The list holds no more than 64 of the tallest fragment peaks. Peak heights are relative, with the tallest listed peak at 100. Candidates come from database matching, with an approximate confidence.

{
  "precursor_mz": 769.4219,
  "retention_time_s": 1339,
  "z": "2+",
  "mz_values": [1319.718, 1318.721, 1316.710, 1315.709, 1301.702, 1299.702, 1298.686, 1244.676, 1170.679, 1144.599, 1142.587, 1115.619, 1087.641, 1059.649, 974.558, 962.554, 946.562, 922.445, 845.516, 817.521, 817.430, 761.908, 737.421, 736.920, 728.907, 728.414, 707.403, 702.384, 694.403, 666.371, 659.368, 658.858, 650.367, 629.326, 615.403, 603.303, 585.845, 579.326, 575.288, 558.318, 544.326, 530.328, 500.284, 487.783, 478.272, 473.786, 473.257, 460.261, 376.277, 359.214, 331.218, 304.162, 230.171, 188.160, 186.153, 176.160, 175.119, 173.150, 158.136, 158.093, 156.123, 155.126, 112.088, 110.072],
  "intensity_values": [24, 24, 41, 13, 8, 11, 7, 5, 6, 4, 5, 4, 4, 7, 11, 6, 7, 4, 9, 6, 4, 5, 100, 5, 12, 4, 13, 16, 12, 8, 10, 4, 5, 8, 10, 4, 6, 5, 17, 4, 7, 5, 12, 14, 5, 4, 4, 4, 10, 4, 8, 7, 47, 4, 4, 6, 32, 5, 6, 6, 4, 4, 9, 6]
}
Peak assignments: {"112.088": "R-NH3 immonium", "158.093": "y1-NH3", "175.119": "y1", "230.171": "tag ion", "304.162": "y2", "331.218": "a1", "359.214": "b1", "487.783": "b4++", "500.284": "y4-CH4SO", "544.326": "b5++", "629.326": "y5-CH4SO", "737.421": "parent-CH4SO++", "817.521": "a3", "845.516": "b3", "946.562": "a4", "974.558": "b4", "1059.649": "a5", "1087.641": "b5", "1170.679": "b6-CH4SO"}
Top candidate: (+229.16)-EK(+229.16)EELM(+15.99)ER
Match probability: 99%
Modified residues: a TMT 6/10/11-plex tag on the N-terminus, a TMT 6/10/11-plex tag on K2 and oxidation on M6 | Molecular formula: C59[13C]8H114N14[15N]2O22S | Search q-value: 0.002 | Precursor neutral mass: 1536.829 Da | Order not fixed by the main ion series: K2-E3

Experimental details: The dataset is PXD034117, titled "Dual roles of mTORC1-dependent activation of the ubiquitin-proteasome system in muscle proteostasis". This one is from Mus musculus. Sample details: material: skeletal muscle. Protease: trypsin. Data acquired on Q Exactive HF.